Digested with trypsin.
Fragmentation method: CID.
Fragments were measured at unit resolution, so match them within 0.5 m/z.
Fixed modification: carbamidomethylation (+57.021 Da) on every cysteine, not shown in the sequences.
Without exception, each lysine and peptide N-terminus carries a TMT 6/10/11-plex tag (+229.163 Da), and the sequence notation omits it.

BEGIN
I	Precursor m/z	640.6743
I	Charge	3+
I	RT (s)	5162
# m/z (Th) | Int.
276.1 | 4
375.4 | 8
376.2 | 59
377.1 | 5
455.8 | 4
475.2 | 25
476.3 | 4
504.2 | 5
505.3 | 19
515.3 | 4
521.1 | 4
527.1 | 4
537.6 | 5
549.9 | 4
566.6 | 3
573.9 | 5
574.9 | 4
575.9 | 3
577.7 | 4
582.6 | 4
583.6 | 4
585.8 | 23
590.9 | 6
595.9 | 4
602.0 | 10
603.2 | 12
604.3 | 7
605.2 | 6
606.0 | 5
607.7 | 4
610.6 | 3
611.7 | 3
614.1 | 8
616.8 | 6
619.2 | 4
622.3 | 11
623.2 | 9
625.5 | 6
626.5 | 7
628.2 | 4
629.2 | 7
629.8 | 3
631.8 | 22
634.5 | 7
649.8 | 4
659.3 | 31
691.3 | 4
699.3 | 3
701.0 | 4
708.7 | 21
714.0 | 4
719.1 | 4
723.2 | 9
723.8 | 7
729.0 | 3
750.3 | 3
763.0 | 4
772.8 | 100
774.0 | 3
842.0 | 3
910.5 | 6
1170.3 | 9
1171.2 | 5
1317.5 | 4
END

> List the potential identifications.
NTGNFFMEFQVK (almost certain, 99%)

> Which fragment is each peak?
376.2 is y1+ | 475.2 is y2+ | 603.2 is y3+ | 750.3 is y4+ | 910.5 is b6+ | 455.8 is b6++ | 1170.3 is b8+ | 585.8 is b8++ | 1317.5 is b9+ | 659.3 is b9++ | 723.2 is b10++ | 772.8 is b11++ | 377.1 is y1+ isotope | 476.3 is y2+ isotope | 1171.2 is b8+ isotope

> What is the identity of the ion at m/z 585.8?
For m/z 585.8, the assignment is b8++: the first 8 residues (NTGNFFME), charge 2+.